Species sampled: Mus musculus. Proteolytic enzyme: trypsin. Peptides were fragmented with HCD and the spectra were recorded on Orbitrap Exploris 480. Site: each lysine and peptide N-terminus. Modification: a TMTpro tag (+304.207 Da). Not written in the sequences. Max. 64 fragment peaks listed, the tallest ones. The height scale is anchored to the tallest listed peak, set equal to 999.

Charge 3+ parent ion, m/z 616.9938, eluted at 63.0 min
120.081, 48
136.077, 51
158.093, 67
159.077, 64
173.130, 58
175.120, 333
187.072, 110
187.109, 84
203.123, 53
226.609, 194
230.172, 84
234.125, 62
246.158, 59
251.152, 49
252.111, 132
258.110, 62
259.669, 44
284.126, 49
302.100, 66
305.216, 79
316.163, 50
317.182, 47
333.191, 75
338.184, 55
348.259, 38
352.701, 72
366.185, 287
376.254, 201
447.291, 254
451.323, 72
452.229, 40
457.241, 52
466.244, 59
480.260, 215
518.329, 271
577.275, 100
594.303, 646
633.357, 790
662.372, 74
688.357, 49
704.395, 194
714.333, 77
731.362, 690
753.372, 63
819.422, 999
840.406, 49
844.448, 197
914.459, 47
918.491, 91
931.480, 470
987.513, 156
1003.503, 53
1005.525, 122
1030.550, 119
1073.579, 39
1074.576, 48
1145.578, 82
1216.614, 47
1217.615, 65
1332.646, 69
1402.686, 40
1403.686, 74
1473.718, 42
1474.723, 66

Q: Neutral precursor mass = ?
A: In daltons, 1847.960, from (m/z − 1.00728) × 3.

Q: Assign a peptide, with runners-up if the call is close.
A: AAADADVSLHNFSAR, secure, 99%

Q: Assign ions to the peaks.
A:
m/z 175.12: y1 +R
m/z 246.16: y2 +A
m/z 333.19: y3 +S
m/z 480.26: y4 +F
m/z 594.30: y5 +N
m/z 731.36: y6 +H
m/z 366.19: y6++
m/z 844.45: y7 +L
m/z 931.48: y8 +S
m/z 466.24: y8++
m/z 1030.55: y9 +V
m/z 1145.58: y10 +D
m/z 1216.61: y11 +A
m/z 1402.69: y13 +AD
m/z 1473.72: y14 +A
m/z 376.25: b1 +A
m/z 447.29: b2 +A
m/z 518.33: b3 +A
m/z 633.36: b4 +D
m/z 704.40: b5 +A
m/z 819.42: b6 +D
m/z 918.49: b7 +V
m/z 1005.53: b8 +S
m/z 158.09: y1-NH3
m/z 316.16: y3-NH3
m/z 577.28: y5-NH3
m/z 714.33: y6-NH3
m/z 914.46: y8-NH3
m/z 457.24: y8-H2O++
m/z 987.51: b8-H2O
m/z 348.26: a1
m/z 159.08: int(SA)
m/z 187.07: int(AD)
m/z 187.11: int(VS)
m/z 251.15: int(LH)
m/z 252.11: int(HN)
m/z 258.11: int(AAD)
m/z 302.10: int(DAD)
m/z 338.18: int(SLH)
m/z 452.23: int(SLHN)
m/z 120.08: imm(F)
m/z 305.22: tag ion
m/z 1217.62: y11 isotope
m/z 1474.72: y14 isotope